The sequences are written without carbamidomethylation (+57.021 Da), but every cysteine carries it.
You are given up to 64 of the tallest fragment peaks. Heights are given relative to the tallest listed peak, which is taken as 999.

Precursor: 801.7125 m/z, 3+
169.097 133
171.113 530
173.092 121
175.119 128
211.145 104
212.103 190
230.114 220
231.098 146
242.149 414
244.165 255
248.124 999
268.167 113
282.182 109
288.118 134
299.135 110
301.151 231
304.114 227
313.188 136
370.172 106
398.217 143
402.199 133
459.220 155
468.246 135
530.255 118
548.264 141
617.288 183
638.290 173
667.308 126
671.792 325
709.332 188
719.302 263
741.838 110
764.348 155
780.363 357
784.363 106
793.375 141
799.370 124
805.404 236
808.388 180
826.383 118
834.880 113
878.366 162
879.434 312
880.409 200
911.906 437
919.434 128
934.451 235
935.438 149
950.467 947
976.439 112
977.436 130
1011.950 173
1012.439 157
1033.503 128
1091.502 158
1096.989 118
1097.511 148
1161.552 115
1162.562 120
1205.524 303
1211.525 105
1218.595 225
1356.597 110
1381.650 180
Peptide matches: {"LPAVAEPEAESM(+15.99)EVEGQEDKTK": 0.90}
Chemical formula: C100H163N25O41S
Mass error: -0.1 ppm
Share of listed intensity explained: 15%
Cleavages seen: 9 of 21
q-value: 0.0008
Neutral mass: 2402.116 Da
Residues whose order the peaks leave open: L1-P2, P7-M12, G16-K22
Peak labels: 211.145 [b2] | 282.182 [b3] | 459.220 [y8-17^2+] | 805.404 [y7] | 911.906 [y16^2+] | 934.451 [y8] | 976.439 [y17^2+] | 1011.950 [y18^2+] | 1033.503 [y9] | 1096.989 [y20^2+] | 1162.562 [y10]

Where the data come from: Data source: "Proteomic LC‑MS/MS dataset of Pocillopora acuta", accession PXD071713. organism=Pocillopora acuta. Conditions of this sample: material: whole larvae (pool of 10); time: planula larva. Protein cleavage by trypsin. Acquired on Q Exactive HF with HCD.